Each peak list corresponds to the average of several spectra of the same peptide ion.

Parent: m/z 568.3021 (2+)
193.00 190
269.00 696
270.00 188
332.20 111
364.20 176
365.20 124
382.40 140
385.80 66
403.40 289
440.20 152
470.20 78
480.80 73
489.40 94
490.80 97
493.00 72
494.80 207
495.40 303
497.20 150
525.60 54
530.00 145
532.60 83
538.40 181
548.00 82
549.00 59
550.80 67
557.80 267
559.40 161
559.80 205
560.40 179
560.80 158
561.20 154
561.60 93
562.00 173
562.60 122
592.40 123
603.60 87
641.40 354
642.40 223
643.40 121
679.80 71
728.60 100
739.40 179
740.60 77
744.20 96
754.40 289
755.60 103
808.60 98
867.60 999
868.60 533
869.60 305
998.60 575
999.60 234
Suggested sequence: HMLLPFSYK, probability 0.99
Molecular formula: C55H82N12O12S; Calculated mass: 1134.5896 Da; Cleavages seen: 6 of 8; Residues whose order the peaks leave open: S7-K9
Peak assignments:
- 269.00: b2
- 364.20: b3-H2O
- 382.40: b3
- 495.40: b4
- 559.40: prec-H2O²⁺
- 592.40: b5
- 641.40: y5
- 739.40: b6
- 740.60: b6 iso1
- 754.40: y6
- 755.60: y6 iso1
- 867.60: y7
- 868.60: y7 iso1
- 998.60: y8
- 999.60: y8 iso1

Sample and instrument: Organism(s): Danio rerio. Which fragmentation method? CID. Fragment masses are of low resolution, good to about 0.5 m/z.